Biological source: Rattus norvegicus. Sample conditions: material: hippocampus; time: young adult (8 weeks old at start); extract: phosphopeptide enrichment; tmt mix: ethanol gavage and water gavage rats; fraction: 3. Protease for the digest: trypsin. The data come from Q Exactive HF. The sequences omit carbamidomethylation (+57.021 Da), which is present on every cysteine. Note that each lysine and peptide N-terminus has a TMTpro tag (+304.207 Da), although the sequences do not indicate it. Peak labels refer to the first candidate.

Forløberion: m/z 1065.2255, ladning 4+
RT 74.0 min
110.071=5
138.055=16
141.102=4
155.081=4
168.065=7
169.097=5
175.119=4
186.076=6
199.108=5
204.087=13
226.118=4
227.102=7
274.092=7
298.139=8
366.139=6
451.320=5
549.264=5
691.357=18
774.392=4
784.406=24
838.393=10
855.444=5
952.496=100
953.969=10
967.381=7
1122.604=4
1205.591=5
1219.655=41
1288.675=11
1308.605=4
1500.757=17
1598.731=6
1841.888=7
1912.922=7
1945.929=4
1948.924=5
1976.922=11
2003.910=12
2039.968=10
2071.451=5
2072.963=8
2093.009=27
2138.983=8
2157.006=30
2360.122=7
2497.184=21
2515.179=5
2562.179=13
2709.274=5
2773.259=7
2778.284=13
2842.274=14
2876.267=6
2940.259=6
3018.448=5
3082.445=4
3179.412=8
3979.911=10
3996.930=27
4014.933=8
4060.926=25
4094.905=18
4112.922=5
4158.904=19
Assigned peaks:
  175.119 y1
  784.406 y7
  855.444 y8
  952.496 y9
  1122.604 y11
  1219.655 y12
  1598.731 y15
  2003.910 y20
  691.357 b4
  838.393 b5
  1976.922 b15
  1288.675 y13-H3PO4
  1500.757 y15-H3PO4
  774.392 b5-CH4SO
  1841.888 b14-CH4SO
  1912.922 b15-CH4SO
  2157.006 b17-H3PO4
  2562.179 b22-H3PO4
  1948.924 a15
  141.102 int(AP-CO)
  155.081 int(PG)
  169.097 int(AP)
  199.108 int(PE-CO)
  226.118 int(PAG)
  227.102 int(PE)
  298.139 int(PEA)
  110.071 Imm-H
Suggested sequence: AAEDM(ox)PEAEQDLERAPT(ph)PGGGHPDS(ph)PGLPAPAGQQQR (confidence 90%)
Mods: oxidation on M5, phosphorylation on T17 and phosphorylation on S25 | Precursor mass error: -1.6 ppm | Explained intensity: 50% | Bond coverage: 11 of 36 | Order not shown by the fragments: A1-D4, P6-A15, P16-T17, P18-H22, P23-S25, G27-L28, P31-Q36